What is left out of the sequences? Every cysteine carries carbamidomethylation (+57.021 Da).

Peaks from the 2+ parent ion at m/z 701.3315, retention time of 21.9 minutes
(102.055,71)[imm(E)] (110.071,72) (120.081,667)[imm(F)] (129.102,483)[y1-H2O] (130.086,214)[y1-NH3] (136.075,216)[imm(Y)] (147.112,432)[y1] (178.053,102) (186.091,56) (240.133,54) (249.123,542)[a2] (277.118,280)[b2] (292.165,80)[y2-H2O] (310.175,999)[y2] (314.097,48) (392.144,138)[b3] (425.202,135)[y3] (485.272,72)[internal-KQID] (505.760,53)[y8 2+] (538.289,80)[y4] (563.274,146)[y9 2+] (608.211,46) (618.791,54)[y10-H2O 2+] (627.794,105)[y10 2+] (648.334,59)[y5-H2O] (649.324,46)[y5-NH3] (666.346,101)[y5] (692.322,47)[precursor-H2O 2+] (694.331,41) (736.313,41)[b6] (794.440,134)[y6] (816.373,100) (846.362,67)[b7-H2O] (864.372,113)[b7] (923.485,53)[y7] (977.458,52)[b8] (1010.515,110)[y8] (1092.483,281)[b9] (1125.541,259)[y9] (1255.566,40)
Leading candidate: FEDSEKQIDYK
Posterior probability: 0.99
Precursor error: +1.8 ppm
Intensity explained: 92%
Backbone bonds with an ion: 10 of 10
Species: Homo sapiens
Order not fixed by the main ion series: none

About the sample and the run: Source species: Homo sapiens. Recorded for this sample: material: ejaculated spermatozoa. Protease used: trypsin. For these spectra the fragmentation method was HCD.